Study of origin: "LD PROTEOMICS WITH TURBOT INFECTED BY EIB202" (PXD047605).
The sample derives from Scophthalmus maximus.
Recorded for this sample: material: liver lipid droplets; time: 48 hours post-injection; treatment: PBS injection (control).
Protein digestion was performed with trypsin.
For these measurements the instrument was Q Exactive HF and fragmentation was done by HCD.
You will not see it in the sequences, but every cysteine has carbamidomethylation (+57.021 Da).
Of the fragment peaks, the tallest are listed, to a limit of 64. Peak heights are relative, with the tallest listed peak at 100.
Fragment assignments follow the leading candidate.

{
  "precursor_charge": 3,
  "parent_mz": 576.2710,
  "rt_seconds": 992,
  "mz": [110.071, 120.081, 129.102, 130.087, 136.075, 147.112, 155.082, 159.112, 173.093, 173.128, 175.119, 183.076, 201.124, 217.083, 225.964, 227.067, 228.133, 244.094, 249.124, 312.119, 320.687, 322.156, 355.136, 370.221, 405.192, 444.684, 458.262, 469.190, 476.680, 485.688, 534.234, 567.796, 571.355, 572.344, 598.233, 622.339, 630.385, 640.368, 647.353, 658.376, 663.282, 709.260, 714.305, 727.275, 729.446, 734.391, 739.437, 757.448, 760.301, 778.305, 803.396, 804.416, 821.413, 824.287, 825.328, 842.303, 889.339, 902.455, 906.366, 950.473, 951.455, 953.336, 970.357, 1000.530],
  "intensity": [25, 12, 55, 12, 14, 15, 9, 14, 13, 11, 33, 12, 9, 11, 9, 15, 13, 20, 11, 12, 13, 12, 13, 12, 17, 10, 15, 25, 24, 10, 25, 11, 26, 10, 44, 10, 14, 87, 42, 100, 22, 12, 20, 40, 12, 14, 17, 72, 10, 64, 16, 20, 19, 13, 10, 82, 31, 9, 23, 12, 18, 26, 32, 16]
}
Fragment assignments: [(175.119, "y1 +R"), (322.156, "y2 +M(+15.99)"), (469.190, "y3 +M(+15.99)"), (598.233, "y4 +E"), (727.275, "y5 +E"), (842.303, "y6 +D"), (970.357, "y7 +Q"), (485.688, "y7^2"), (458.262, "b4"), (658.376, "b6 +LS"), (757.448, "b7 +V"), (1000.530, "b9 +QD"), (405.192, "y3-CH4SO"), (534.234, "y4-CH4SO"), (663.282, "y5-CH4SO"), (709.260, "y5-H2O"), (355.136, "y5-H2O^2"), (778.305, "y6-CH4SO"), (824.287, "y6-H2O"), (906.366, "y7-CH4SO"), (953.336, "y7-NH3"), (476.680, "y7-H2O^2"), (640.368, "b6-H2O"), (320.687, "b6-H2O^2"), (739.437, "b7-H2O"), (370.221, "b7-H2O^2"), (630.385, "a6"), (729.446, "a7"), (173.128, "LS-CO internal"), (201.124, "LS internal"), (217.083, "TD internal"), (228.133, "VQ internal"), (244.094, "QD internal")]
Top candidate: KLTDLSVQDEEM(+15.99)M(+15.99)R [confident]
Modifications: oxidation on M12 and oxidation on M13 | Chemical formula: C69H119N19O28S2 | Calculated mass: 1725.7913 Da | Mass error: -0.1 ppm | Matched intensity: 65% | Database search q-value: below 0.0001 | Observed mass: 1725.791 Da | Order not shown by the fragments: K1-D4, L5-S6